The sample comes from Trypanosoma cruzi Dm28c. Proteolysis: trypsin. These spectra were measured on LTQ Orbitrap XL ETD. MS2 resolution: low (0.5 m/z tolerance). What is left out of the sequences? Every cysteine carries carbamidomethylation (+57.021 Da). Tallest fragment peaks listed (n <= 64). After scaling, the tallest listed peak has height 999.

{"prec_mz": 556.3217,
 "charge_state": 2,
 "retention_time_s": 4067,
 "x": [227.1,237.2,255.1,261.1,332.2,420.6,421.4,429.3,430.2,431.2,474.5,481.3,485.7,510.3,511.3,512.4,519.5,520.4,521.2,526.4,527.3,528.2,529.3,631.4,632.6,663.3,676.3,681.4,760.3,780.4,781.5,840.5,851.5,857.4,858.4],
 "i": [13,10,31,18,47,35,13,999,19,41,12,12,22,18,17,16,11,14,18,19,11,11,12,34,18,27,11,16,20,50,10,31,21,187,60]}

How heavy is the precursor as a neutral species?
1110.629 Da, i.e. (m/z − 1.00728) × 2.

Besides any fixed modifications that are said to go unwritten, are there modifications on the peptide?
Yes, the peptide bears formylation on the N-terminus.

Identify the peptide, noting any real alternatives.
[Formyl]-ILPESLVANK
Match probability: 0.90

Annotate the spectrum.
255.1 [b(2)+], 332.2 [y(3)+], 429.3 [y(8)++], 431.2 [y(4)+], 485.7 [y(9)++], 631.4 [y(6)+], 663.3 [b(6)-H2O+], 760.3 [y(7)+], 780.4 [b(7)+], 781.5 [b(7)+ M+1], 840.5 [y(8)-NH3+], 851.5 [b(8)+], 857.4 [y(8)+], 858.4 [y(8)+ M+1]

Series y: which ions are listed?
y3, y4, y6, y7, y8 and y9.